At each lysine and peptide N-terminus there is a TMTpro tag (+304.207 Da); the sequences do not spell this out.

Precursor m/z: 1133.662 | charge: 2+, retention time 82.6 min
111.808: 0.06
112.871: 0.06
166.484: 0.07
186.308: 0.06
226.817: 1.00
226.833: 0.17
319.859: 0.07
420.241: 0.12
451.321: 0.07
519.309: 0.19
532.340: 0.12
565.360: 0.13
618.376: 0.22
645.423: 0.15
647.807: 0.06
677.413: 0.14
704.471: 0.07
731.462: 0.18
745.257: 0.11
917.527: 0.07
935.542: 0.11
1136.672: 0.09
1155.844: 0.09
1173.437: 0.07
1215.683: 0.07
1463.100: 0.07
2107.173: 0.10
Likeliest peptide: DVVIGETITVGELANK
Estimated probability: 0.99
Chemical formula: C88[13C]14H174N20[15N]4O32 | Theoretical neutral mass: 2265.3077 Da | Bonds covered: 8 of 15 | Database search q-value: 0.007 | Measured neutral mass: 2265.309 Da
Ions assigned:
ion	m/z
y1	451.321
y2	565.360
y6	935.542
b1	420.241
b2	519.309
b3	618.376
b4	731.462
b6	917.527

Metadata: Proteins were cut into peptides with trypsin. Measurements were performed with Orbitrap Fusion Lumos as the instrument.